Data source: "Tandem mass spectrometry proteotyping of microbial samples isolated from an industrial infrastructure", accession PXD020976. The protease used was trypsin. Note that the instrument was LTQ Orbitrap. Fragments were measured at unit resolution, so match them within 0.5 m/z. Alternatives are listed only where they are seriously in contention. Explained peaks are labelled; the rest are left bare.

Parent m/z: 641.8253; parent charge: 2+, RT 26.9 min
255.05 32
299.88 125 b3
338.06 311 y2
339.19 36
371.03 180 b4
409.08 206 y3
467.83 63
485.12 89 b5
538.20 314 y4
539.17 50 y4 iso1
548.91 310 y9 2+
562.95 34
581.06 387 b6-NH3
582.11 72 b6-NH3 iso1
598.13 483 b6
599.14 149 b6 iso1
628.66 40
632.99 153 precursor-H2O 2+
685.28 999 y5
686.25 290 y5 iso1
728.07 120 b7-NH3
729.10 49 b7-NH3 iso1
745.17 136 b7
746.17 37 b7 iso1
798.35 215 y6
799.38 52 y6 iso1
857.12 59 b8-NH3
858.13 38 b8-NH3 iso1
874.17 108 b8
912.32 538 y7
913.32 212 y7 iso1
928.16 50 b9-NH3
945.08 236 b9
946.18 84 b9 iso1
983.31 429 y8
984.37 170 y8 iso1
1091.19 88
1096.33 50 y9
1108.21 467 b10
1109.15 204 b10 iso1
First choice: DALANIFEAYR
Confidence: 0.99
Calculated monoisotopic mass: 1281.6354 Da
Precursor mass error: +0.5 ppm
Explained intensity: 96%
Bonds covered: 9 of 10
Stretches of unproven order: D1-A2